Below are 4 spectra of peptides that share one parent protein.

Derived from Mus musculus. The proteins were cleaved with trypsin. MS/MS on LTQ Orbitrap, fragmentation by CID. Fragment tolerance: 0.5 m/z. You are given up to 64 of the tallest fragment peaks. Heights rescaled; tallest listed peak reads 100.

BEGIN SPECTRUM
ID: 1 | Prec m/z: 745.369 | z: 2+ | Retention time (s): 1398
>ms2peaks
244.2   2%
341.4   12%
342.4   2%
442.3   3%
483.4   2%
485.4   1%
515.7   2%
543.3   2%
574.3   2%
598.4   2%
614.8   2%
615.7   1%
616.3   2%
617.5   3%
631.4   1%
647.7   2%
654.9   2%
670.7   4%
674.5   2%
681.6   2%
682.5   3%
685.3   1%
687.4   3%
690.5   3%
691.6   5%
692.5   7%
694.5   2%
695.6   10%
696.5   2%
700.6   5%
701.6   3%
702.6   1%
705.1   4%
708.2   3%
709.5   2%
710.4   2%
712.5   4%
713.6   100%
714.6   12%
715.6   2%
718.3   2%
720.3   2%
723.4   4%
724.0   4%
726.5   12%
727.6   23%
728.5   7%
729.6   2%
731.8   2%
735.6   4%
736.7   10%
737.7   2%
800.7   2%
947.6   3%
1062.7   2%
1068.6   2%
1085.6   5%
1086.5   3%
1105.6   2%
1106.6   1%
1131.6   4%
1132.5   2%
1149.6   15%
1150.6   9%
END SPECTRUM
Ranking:
1. RQEM(+15.99)ESGITTPPK | 0.99
Fragment ions: 341.4 is y3, 442.3 is y4, 713.6 is y7, 800.7 is y8, 690.5 is b5, 947.6 is b8, 1149.6 is b10, 695.6 is y7-H2O, 1131.6 is b10-H2O, 736.7 is precursor-H2O²⁺, 714.6 is y7 iso1, 1132.5 is b10-H2O iso1, 1150.6 is b10 iso1

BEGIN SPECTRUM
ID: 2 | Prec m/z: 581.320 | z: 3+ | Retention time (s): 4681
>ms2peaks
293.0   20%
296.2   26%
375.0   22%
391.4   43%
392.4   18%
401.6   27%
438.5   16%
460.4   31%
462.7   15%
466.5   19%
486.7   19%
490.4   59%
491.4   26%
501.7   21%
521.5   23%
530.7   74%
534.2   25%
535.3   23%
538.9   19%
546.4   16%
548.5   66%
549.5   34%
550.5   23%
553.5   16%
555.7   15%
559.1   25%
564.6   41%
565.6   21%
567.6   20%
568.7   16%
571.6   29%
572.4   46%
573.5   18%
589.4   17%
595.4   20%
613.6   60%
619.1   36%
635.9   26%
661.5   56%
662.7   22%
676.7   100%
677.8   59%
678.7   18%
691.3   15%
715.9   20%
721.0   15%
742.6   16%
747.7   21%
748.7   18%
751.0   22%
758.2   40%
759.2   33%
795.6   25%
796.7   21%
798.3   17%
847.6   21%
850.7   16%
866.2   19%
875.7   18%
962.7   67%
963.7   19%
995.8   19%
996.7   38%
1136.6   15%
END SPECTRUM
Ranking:
1. ILYEYLAEASVVFPK | 0.99
Fragment ions: 391.4 is y3, 490.4 is y4, 589.4 is y5, 747.7 is y7, 530.7 is y10²⁺, 795.6 is b6, 995.8 is b8, 534.2 is b9²⁺, 676.7 is y6 or b12²⁺, 491.4 is y4 iso1

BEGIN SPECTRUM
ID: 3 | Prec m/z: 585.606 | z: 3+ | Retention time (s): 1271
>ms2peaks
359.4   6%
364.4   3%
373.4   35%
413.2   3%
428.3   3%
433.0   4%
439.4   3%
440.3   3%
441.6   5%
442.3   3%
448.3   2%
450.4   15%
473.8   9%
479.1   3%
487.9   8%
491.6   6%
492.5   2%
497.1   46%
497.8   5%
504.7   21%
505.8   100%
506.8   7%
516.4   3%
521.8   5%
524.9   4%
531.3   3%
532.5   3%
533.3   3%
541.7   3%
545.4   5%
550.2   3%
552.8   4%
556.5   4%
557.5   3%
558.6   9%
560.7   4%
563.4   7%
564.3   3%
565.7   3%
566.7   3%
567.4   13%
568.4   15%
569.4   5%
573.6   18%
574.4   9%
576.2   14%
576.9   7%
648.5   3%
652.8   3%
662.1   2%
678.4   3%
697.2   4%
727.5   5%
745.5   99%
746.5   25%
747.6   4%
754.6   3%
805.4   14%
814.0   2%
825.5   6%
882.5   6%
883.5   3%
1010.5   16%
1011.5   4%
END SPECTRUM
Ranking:
1. KSM(+15.99)SLDM(+15.99)GQPSQANTK | 0.99
Fragment ions: 648.5 is y6, 745.5 is y7, 373.4 is y7²⁺, 814.0 is y15²⁺, 450.4 is b4, 563.4 is b5, 678.4 is b6, 825.5 is b7, 882.5 is b8, 1010.5 is b9, 505.8 is b9²⁺, 497.1 is b9-H2O²⁺, 746.5 is y7 iso1, 883.5 is b8 iso1, 1011.5 is b9 iso1

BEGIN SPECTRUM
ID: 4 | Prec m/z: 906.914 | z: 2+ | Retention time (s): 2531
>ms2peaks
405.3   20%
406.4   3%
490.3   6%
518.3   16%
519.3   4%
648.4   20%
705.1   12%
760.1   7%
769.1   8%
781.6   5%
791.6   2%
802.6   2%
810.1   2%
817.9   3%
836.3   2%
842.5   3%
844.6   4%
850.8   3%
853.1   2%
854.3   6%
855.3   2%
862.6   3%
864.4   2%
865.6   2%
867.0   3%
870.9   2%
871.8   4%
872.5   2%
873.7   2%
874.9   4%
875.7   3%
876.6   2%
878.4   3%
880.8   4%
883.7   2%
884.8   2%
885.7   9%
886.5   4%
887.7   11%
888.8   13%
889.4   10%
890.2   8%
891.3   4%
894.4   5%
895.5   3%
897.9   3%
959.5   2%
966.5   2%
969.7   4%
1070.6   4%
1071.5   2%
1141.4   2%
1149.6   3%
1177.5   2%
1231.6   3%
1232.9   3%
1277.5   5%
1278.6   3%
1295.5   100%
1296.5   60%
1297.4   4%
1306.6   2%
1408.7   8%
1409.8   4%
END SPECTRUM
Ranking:
1. LYQIPQTDM(+15.99)AEC(+57.02)AEK | 0.99
Fragment ions: 1070.6 is y9, 1295.5 is y11, 648.4 is y11²⁺, 1408.7 is y12, 705.1 is y12²⁺, 769.1 is y13²⁺, 405.3 is b3, 518.3 is b4, 844.6 is b7, 959.5 is b8, 1177.5 is b10, 1306.6 is b11, 1277.5 is y11-H2O, 406.4 is b3 iso1, 519.3 is b4 iso1, 1071.5 is y9 iso1, 1296.5 is y11 iso1, 1409.8 is y12 iso1

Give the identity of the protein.
Neurofibromin (Nf1, Q04690).